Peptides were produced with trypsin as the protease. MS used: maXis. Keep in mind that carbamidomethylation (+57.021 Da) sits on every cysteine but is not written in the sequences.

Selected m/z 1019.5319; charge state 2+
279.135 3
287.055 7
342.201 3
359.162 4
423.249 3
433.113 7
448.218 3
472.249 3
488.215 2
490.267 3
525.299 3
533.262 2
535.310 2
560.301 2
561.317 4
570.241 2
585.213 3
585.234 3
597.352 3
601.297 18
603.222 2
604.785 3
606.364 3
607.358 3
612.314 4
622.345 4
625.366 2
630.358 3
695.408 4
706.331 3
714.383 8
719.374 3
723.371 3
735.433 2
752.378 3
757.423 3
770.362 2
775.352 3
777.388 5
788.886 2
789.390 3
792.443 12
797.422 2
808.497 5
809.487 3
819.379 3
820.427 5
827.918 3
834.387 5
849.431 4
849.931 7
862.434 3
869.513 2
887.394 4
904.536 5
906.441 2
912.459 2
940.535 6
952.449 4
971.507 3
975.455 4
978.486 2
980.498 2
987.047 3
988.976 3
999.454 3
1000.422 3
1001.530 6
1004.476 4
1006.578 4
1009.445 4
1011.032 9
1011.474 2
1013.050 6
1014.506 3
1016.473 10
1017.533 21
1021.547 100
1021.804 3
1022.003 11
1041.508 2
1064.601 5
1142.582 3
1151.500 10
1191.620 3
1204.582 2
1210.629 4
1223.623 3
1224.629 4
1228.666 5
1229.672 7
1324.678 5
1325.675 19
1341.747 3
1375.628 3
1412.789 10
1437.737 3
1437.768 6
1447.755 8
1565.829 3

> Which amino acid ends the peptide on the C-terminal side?
K (lysine).

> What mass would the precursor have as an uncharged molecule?
Result 2037.049 Da; calc: (m/z − 1.00728) × 2.

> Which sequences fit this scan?
LLDMQITCGTLGLSTSTVK, 0.99

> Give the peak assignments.
601.30 b5+ | 792.44 y8+ | 1011.03 p-NH3++ | 714.38 b6+ | 1437.77 y14+ | 1324.68 y13+ | 1224.63 y12+ isotope | 622.35 y6+ | 975.46 b8+ | 612.31 y12++ | 1006.58 y10+ | 1565.83 y15+ | 1223.62 y12+ | 342.20 b3+ | 719.37 y14++ | 906.44 y17++ | 797.42 b7-H2O+ | 535.31 y5+ | 735.43 y7+

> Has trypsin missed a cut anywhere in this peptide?
Zero.

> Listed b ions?
b3, b5, b6 and b8.